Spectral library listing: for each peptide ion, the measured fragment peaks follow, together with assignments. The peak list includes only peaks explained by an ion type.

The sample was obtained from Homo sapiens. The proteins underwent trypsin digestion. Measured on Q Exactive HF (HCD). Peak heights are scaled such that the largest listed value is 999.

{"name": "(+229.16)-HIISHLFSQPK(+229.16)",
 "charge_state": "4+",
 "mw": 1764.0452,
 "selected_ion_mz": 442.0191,
 "msms": [[110.07, 999, "immonium H"], [120.08, 435, "immonium F"], [197.10, 177, "int(SH-CO)"], [207.09, 33, "int(SH-H2O)"], [225.10, 87, "int(SH)"], [230.17, 470, "tag ion"], [235.11, 33, "int(FS)"], [237.17, 115, "y2(2+)"], [320.17, 30, "int(ISH-H2O)"], [331.71, 46, "b4-H2O(2+)"], [338.18, 86, "int(ISH)"], [339.23, 59, "a1"], [340.72, 40, "b4(2+)"], [367.23, 375, "b1"], [376.28, 471, "y1"], [400.24, 175, "b5-H2O(2+)"], [409.25, 199, "b5(2+)"], [452.32, 44, "a2"], [465.79, 51, "b6(2+)"], [473.33, 555, "y2"], [480.31, 296, "b2"], [584.36, 116, "y3-NH3"], [593.40, 366, "b3"], [662.42, 234, "b4-H2O"], [680.43, 399, "b4"], [789.49, 35, "a5"], [817.49, 55, "b5"]]}
Estimated probability: 99%